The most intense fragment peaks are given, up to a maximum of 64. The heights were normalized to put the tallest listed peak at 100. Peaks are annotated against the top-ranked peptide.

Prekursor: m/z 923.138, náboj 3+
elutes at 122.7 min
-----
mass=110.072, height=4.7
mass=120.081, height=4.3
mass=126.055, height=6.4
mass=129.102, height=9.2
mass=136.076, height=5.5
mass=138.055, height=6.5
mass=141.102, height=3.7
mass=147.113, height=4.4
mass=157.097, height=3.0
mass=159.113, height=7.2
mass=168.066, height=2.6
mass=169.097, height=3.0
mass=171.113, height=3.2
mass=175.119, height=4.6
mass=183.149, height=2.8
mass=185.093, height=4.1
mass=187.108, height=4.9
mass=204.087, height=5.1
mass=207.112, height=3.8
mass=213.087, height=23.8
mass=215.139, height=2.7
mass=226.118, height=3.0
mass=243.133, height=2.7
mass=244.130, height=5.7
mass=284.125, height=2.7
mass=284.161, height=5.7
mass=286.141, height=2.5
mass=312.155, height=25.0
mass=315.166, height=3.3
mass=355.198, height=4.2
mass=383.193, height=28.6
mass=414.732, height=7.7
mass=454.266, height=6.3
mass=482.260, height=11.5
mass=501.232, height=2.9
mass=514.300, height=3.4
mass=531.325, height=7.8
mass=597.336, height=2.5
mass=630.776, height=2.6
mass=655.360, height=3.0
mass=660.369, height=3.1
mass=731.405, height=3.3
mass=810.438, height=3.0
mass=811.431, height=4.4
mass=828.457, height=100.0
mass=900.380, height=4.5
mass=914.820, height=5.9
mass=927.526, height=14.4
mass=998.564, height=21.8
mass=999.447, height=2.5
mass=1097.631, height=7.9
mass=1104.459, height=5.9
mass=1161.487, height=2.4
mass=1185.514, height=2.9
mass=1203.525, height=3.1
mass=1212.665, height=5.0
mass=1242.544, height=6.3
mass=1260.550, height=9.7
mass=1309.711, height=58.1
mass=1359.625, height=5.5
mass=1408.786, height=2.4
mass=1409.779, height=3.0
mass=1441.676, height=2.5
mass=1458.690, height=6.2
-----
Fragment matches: 129.102 -> internal VG-CO; 157.097 -> internal VG; 159.113 -> a2; 169.097 -> b2-H2O; 171.113 -> internal VA; 175.119 -> y1; 185.093 -> internal PD-CO; 187.108 -> b2; 213.087 -> internal PD; 215.139 -> internal LT; 226.118 -> b3-H2O; 244.130 -> b3; 286.141 -> internal EGV; 312.155 -> internal VPD; 315.166 -> b4; 383.193 -> internal PDVA; 414.732 -> y8 2+; 482.260 -> internal PDVAV; 501.232 -> b6; 514.300 -> y5-NH3; 531.325 -> y5; 655.360 -> y13 2+; 660.369 -> y6; 731.405 -> y7; 811.431 -> y8-NH3; 828.457 -> y8; 900.380 -> b10-H2O; 927.526 -> y9; 998.564 -> y10; 1097.631 -> y11; 1104.459 -> b12; 1185.514 -> b13-H2O; 1203.525 -> b13; 1212.665 -> y12; 1242.544 -> b14-H2O; 1260.550 -> b14; 1309.711 -> y13; 1359.625 -> b15; 1408.786 -> y14; 1409.779 -> y14 isotope; 1458.690 -> b16
Candidate peptides:
  SVGAADGSSWEGVGVVPDVAVPAEAALTR (prob. 99%)
Formula: C120H191N33O42; Calculated mass: 2766.3824 Da; Matched intensity: 83%; Backbone bonds with an ion: 18 of 28; Measured neutral mass: 2766.392 Da; Order not shown by the fragments: S1-V2, A5-D6, G7-G12, A25-T28

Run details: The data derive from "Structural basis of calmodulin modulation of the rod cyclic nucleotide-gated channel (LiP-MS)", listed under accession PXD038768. Sample species: Bos taurus. Sample details: material: rod outer segment membranes. Cleaved with trypsin. Precursors were fragmented using HCD; instrument: Orbitrap Exploris 480.